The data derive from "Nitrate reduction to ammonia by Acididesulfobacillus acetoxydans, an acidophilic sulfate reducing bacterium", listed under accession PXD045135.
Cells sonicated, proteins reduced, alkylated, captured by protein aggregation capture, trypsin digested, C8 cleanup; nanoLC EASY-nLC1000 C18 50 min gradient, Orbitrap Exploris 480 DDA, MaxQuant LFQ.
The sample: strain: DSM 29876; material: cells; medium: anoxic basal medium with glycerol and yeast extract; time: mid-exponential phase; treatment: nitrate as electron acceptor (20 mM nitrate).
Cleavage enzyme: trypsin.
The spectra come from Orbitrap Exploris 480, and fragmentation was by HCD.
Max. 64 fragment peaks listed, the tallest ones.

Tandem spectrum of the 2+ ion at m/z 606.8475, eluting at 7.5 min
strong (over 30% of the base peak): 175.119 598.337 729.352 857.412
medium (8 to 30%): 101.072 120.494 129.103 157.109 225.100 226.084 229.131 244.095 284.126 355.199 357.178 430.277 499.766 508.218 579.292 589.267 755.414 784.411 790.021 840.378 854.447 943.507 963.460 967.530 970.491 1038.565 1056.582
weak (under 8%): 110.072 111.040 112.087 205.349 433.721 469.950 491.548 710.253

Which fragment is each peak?
prec-NH3(2+) at 598.337; y1 at 175.119; y10 at 1056.582; b8 at 854.447; b10 at 1038.565; y4 at 430.277; b9 at 967.530; Imm-Q at 101.072; y2-NH3 at 229.131; y1-H2O at 157.109; y9 at 943.507; Imm-R-NH3 at 112.087

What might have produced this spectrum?
RLAANQEAIAR
P(correct): 99%
Next best: none in contention

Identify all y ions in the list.
y1, y4, y9 and y10.